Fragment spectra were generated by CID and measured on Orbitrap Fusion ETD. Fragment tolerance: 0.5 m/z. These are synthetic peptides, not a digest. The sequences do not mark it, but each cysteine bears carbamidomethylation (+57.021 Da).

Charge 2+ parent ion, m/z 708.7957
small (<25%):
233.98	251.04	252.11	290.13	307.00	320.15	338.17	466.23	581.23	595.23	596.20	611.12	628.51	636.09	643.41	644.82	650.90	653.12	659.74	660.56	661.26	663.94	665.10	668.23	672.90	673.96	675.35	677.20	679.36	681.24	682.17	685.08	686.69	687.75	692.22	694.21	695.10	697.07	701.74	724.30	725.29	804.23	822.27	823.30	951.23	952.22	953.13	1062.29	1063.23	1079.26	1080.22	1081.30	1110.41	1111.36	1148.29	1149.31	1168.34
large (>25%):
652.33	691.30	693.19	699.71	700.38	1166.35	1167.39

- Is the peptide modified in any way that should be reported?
  Negative.

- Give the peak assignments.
  y2 +CK 307.00 | y5 +PCE 693.19 | y6 +E 822.27 | y7 +E 951.23 | y8 +Q 1079.26 | y9 +S 1166.35 | y10++ +H 652.33 | b2 +IH 251.04 | b3 +S 338.17 | b4 +Q 466.23 | b5 +E 595.23 | b6 +E 724.30 | b9 +PCE 1110.41 | y2-NH3 290.13 | y8-NH3 1062.29 | y9-H2O 1148.29 | y10-H2O++ 643.41 | b3-H2O 320.15 | precursor-H2O++ 699.71 | y5 iso1 694.21 | b6 iso1 725.29 | y6 iso1 823.30 | y7 iso1 952.22 | y8-NH3 iso1 1063.23 | y8 iso1 1080.22 | b9 iso1 1111.36 | y9 iso1 1167.39

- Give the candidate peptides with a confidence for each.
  {"IHSQEEPCECK": 0.99}

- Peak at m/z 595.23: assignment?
  Peak at m/z 595.23, assigned b5: the first 5 residues (IHSQE), charge 1+.

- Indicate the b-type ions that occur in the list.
  b2, b3, b4, b5, b6 and b9.

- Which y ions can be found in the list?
  y2, y5, y6, y7, y8, y9 and y10.